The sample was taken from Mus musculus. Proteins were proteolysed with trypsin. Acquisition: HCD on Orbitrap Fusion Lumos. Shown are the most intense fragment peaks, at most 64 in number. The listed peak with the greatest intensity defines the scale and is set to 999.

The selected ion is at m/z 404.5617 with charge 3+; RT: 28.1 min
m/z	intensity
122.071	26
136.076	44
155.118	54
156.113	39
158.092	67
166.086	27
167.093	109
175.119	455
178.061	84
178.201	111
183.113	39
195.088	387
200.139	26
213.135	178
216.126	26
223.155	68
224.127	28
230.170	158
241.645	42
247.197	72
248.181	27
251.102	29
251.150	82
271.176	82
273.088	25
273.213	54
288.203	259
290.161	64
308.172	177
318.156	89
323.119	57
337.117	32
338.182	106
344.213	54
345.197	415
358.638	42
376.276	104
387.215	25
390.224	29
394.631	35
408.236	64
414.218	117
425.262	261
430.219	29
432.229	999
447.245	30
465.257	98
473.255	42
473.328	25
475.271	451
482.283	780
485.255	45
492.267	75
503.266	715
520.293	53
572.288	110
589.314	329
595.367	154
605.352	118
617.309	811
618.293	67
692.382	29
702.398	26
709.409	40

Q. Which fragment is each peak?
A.
ion	m/z
y1-NH3	158.092
GH-CO internal	167.093
y1	175.119
GH internal	195.088
y3++	213.135
HL-CO internal	223.155
whole tag	230.170
y4++	241.645
HL internal	251.150
y2-NH3	271.176
y2	288.203
IGH internal	308.172
b1	345.197
y3-NH3	408.236
b2-H2O	414.218
y3	425.262
b2	432.229
y4-NH3	465.257
a3	475.271
y4	482.283
b3-H2O	485.255
b3	503.266
a4	589.314
y5	595.367
b4	617.309
y6-NH3	692.382
y6	709.409

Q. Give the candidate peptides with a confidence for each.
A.
1. (tmt)-DSANIGHLR (confidence 0.99)

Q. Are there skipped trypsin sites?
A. No site was missed.